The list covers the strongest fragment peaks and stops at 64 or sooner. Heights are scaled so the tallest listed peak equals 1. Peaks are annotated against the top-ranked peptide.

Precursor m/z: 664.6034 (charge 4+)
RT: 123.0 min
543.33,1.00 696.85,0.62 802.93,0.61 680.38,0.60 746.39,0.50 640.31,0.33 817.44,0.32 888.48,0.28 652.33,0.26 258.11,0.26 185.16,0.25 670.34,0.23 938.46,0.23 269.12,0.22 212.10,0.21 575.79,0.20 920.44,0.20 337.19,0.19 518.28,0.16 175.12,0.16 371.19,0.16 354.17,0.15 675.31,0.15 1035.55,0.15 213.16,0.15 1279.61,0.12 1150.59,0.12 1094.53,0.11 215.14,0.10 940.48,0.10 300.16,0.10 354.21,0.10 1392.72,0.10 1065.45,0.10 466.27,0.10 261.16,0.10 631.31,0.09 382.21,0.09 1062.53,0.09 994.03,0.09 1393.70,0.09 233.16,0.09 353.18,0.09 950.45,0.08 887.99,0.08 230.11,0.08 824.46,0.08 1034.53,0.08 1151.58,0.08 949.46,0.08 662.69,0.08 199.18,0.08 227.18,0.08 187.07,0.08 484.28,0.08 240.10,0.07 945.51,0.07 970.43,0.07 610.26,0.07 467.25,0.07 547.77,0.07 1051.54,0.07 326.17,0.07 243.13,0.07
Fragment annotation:
mz,ion
175.12,y_1+ +R
543.33,y_5+
680.38,y_6+ +H
817.44,y_7+ +H
888.48,y_8+ +A
1035.55,y_9+ +F
518.28,y_9++
575.79,y_10++ +D
1279.61,y_11+ +E
640.31,y_11++
696.85,y_12++ +I
746.39,y_13++ +V
802.93,y_14++ +L
887.99,y_16++ +GI
662.69,y_18+++ +PN
258.11,b_2+ +QE
371.19,b_3+ +I
484.28,b_4+ +L
670.34,b_6+ +GE
938.46,b_9+ +PNG
1051.54,b_10+ +I
631.31,y_11-H2O++
240.10,b_2-H2O+
353.18,b_3-H2O+
354.17,b_3-NH3+
466.27,b_4-H2O+
467.25,b_4-NH3+
652.33,b_6-H2O+
920.44,b_9-H2O+
1034.53,b_10-NH3+
230.11,a_2+
185.16,int LV-CO
187.07,int GE
199.18,int IL-CO
212.10,int PN
213.16,int LV
215.14,int EI-CO
227.18,int IL
243.13,int EI
269.12,int PNG
300.16,int LGE
382.21,int PNGI
Peptide candidates: {"QEILGEPNGILVIEDFAHHPTAVR": "high"}
Mods: none; Formula: C119H187N33O36; Monoisotopic mass: 2654.3816 Da; Matched intensity: 81%; Bonds covered: 17 of 23; Neutral mass: 2654.384 Da

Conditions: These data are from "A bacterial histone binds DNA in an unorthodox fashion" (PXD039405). Experimental condition: organism: Bdellovibrio bacteriovorus; material: cells; extract: whole cell extract; method: Q Exactive, HCD, 120 min gradient. Proteins were proteolysed with trypsin. Peptides were fragmented with HCD.